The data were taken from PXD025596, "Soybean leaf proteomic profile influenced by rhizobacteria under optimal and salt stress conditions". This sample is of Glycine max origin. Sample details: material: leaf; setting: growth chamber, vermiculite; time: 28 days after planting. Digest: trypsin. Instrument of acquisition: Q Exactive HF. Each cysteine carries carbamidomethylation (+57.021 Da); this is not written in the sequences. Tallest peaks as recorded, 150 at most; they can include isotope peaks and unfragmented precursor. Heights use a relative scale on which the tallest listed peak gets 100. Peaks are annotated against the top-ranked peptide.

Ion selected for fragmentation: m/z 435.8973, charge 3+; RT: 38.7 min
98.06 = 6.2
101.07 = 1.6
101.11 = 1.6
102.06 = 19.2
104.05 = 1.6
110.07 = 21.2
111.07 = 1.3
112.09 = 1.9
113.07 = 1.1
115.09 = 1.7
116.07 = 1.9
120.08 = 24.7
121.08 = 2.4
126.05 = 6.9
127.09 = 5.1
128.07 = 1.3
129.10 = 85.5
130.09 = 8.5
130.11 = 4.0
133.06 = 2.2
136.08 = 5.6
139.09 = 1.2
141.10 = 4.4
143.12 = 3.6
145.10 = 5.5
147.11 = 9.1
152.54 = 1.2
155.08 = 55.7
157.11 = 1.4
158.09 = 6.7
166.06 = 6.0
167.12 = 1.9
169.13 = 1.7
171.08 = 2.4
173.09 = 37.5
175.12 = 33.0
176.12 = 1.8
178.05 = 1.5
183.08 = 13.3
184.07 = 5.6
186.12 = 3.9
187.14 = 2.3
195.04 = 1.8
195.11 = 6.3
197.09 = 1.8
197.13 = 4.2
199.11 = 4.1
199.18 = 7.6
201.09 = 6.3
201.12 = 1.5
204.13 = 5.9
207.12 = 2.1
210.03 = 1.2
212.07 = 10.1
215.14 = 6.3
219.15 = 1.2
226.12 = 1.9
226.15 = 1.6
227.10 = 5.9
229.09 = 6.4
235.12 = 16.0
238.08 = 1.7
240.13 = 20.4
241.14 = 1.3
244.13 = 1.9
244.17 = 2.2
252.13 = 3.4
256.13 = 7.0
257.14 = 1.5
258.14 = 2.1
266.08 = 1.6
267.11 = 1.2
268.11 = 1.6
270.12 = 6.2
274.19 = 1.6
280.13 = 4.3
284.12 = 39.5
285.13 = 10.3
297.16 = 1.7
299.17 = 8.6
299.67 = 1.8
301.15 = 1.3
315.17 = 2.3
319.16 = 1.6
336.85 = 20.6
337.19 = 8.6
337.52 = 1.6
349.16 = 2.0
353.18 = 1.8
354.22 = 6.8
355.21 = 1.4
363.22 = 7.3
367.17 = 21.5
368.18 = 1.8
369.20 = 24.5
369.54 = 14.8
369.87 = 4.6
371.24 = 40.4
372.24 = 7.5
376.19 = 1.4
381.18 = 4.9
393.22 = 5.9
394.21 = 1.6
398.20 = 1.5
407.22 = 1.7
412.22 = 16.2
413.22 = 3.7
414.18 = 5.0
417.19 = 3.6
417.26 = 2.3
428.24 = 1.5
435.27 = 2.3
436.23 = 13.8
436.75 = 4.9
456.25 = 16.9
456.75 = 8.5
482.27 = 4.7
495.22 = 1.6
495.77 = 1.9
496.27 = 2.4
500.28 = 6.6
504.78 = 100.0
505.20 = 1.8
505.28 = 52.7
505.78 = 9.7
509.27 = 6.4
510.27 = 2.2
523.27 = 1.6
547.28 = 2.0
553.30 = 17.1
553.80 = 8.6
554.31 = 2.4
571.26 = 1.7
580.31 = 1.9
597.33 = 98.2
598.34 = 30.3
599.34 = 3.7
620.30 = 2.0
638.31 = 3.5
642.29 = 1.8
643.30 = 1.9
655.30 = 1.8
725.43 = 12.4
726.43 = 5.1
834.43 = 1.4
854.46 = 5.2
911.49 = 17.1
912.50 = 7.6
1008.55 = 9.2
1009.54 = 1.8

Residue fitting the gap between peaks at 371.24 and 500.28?
Here the gap is 129.04, a match for glutamate (E) with its residue mass of 129.04.

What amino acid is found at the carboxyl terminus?
Arginine (R).

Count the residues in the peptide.
Peptide length = 12 residues.

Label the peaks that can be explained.
175.12: y(1)+ +R, 274.19: y(2)+ +V, 371.24: y(3)+ +P, 186.12: y(3)++, 500.28: y(4)+ +E, 597.33: y(5)+ +P, 299.17: y(5)++, 725.43: y(6)+ +K, 363.22: y(6)++, 911.49: y(8)+ +GE, 456.25: y(8)++, 1008.55: y(9)+ +P, 504.78: y(9)++, 336.85: y(9)+++, 553.30: y(10)++ +P, 369.20: y(10)+++, 201.09: b(2)+ +EA, 157.11: y(1)-H2O+, 158.09: y(1)-NH3+, 354.22: y(3)-NH3+, 482.27: y(4)-H2O+, 580.31: y(5)-NH3+, 495.77: y(9)-H2O++, 496.27: y(9)-NH3++, 183.08: b(2)-H2O+, 280.13: b(3)-H2O+, 102.06: a(1)+, 173.09: a(2)+, 127.09: PG-CO internal, 155.08: PG internal, 167.12: PP-CO internal, 169.13: PV-CO internal, 195.11: PP internal, 197.13: PV internal, 199.11: PE-CO internal, 226.15: KP internal, 227.10: PE internal, 240.13: EK-H2O internal, 252.13: PPG internal, 258.14: EK internal, 284.12: PGE internal, 297.16: GEK-H2O internal, 315.17: GEK internal, 381.18: PPGE internal, 412.22: PGEK internal, 509.27: PPGEK internal, 638.31: PGEKPE internal, 101.11: immonium K, 112.09: immonium R-NH3, 176.12: y(1)+ iso1, 241.14: EK-H2O internal iso1, 285.13: PGE internal iso1, 299.67: y(5)++ iso1, 337.19: y(9)+++ iso1, 337.52: y(9)+++ iso2, 369.54: y(10)+++ iso1, 369.87: y(10)+++ iso2, 372.24: y(3)+ iso1, 413.22: PGEK internal iso1, 456.75: y(8)++ iso1, 505.28: y(9)++ iso1, 505.78: y(9)++ iso2, 510.27: PPGEK internal iso1, 553.80: y(10)++ iso1, 554.31: y(10)++ iso2, 598.34: y(5)+ iso1, 599.34: y(5)+ iso2, 726.43: y(6)+ iso1, 912.50: y(8)+ iso1

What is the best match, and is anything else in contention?
EAPPGEKPEPVR
Confidence in the match: firm